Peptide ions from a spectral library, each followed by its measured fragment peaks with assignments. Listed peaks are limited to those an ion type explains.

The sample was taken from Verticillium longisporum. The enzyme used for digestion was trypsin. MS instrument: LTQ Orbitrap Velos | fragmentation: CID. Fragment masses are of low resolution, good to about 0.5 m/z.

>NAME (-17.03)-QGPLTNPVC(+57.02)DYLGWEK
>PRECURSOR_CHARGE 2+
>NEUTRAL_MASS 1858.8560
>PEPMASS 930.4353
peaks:
276.2:6 (y2)
351.1:6 (a4)
379.1:4 (b4)
462.2:40 (y3)
480.4:22 (b5)
519.4:49 (y4)
576.3:20 (b6-H2O)
594.3:8 (b6)
632.4:12 (y5)
690.9:3 (y11^2)
741.3:7 (y12^2)
772.5:3 (b8-H2O)
790.3:11 (b8)
795.5:6 (y6)
846.6:9 (y14^2)
910.5:14 (y7)
921.3:6 (prec-H2O^2)
950.4:3 (b9)
1070.5:17 (y8)
1228.3:21 (b11)
1248.6:4 (y10-H2O)
1266.5:100 (y10)
1267.5:3 (y10 iso1)
1341.4:53 (b12)
1362.7:3 (y11-H2O)
1380.5:77 (y11)
1398.5:22 (b13)
1481.8:5 (y12)
1566.5:2 (b14-H2O)
1584.4:65 (b14)
1713.5:7 (b15)
1714.7:2 (b15 iso1)
Chance of being right: 99%

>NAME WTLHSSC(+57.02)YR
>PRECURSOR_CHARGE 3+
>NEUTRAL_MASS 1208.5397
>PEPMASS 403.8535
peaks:
170.1:100 (y2^2)
336.9:17 (y5^2)
338.2:11 (y2)
461.9:72 (y7^2)
498.3:13 (y3)
512.6:88 (y8^2)
585.3:12 (y4)
672.4:17 (y5)
Chance of being right: 99%

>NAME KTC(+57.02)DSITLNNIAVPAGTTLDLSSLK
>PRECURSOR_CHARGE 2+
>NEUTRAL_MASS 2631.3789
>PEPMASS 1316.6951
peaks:
505.3:4 (b4)
547.5:3 (y5)
919.5:4 (b8)
1033.6:3 (b9)
1034.6:4 (y10)
1147.6:3 (b10)
1148.4:1 (b10 iso1)
1184.6:9 (y12-H2O)
1202.6:100 (y12)
1203.8:32 (y12 iso1)
1242.7:3 (b11-H2O)
1260.5:11 (b11)
1261.5:4 (b11 iso1)
1301.8:12 (y13)
1302.8:6 (y13 iso1)
1372.7:12 (y14)
1373.8:7 (y14 iso1)
1412.7:8 (b13-H2O)
1413.7:13 (b13-NH3)
1414.7:4 (b13-NH3 iso1)
1430.6:75 (b13)
1431.7:26 (b13 iso1)
1485.8:3 (y15)
1486.8:2 (y15 iso1)
1598.9:3 (b15)
1713.8:7 (y17)
1714.8:3 (y17 iso1)
1928.0:5 (y19)
1928.9:3 (y19 iso1)
Chance of being right: 99%

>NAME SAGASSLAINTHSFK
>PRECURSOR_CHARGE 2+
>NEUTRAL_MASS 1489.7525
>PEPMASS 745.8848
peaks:
259.2:8 (a4)
381.3:17 (y3)
518.3:16 (y4)
559.6:12 (y10^2)
599.4:8 (b13^2)
602.8:39 (y11^2)
619.3:10 (y5)
627.4:35 (b8-H2O)
645.3:13 (b8)
666.9:46 (y13^2)
702.7:14 (y14^2)
733.4:82 (y6)
734.4:19 (y6 iso1)
737.0:75 (prec-H2O^2)
846.5:90 (y7)
847.7:10 (y7 iso1)
917.5:100 (y8)
918.6:31 (y8 iso1)
1030.7:23 (y9)
1197.6:15 (b13)
1344.8:18 (b14)
Chance of being right: 99%

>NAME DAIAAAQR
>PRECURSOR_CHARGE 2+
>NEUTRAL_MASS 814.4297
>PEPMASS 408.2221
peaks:
159.2:3 (a2)
175.3:3 (y1)
187.1:9 (b2)
300.2:22 (b3)
303.2:5 (y2)
315.2:19 (y6^2)
371.3:14 (b4)
374.2:21 (y3)
399.4:13 (prec-H2O^2)
424.2:2 (b5-H2O)
442.3:12 (b5)
445.3:33 (y4)
513.2:5 (b6)
516.3:100 (y5)
629.5:16 (y6)
641.3:3 (b7)
Chance of being right: 99%

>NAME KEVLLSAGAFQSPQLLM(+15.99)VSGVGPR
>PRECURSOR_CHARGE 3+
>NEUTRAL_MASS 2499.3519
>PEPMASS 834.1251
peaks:
329.3:49 (y3)
485.3:100 (y5)
572.5:56 (y6)
573.5:15 (y6 iso1)
616.5:9 (b12^2)
635.4:57 (y12^2)
665.1:10 (b13^2)
671.4:47 (y7)
816.9:64 (y15^2)
818.6:73 (y8)
819.5:28 (y8 iso1)
869.7:23 (b9)
931.6:20 (y9)
999.6:31 (b19-H2O^2 or b10-NH3)
1016.5:32 (b10 or y20^2)
1072.8:10 (y21^2)
1115.5:17 (b22^2)
1144.6:8 (b11)
1269.7:13 (y12)
Chance of being right: 99%